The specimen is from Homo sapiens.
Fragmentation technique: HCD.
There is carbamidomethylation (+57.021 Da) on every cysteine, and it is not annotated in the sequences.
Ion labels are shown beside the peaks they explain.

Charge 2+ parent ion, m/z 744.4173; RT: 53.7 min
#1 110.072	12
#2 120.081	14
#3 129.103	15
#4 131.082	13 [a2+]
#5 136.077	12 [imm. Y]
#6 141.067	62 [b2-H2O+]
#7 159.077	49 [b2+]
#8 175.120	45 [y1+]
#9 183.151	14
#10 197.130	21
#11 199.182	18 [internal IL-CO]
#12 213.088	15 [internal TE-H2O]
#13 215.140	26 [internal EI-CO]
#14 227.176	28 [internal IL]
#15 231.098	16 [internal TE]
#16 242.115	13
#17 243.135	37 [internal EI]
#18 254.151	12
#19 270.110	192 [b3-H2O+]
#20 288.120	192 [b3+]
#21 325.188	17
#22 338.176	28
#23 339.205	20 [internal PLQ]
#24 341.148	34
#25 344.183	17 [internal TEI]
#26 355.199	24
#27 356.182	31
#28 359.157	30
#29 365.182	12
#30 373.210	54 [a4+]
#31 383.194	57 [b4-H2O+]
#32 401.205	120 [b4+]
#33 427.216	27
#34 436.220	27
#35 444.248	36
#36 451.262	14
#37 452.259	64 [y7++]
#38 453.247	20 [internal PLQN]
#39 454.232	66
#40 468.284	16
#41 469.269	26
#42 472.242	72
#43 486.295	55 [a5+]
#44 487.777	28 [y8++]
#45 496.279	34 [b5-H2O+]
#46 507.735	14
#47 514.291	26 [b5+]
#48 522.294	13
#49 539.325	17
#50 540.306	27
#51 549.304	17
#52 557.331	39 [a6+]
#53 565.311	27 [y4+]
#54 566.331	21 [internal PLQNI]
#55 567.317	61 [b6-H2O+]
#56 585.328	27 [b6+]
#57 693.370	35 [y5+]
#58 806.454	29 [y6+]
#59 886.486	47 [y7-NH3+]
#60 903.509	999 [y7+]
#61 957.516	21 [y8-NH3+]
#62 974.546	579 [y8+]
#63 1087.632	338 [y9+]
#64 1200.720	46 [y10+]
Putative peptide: GTEILAPLQNIYR
Confidence: very strong, 99%
Chemical formula: C67H110N18O20
Theoretical neutral mass: 1486.8144 Da
Matched intensity: 84%
Bonds covered: 9 of 12
From protein: von Willebrand factor A domain-containing protein 5A (VWA5A, O00534)
Protein's organism: Homo sapiens
Neutral mass: 1486.820 Da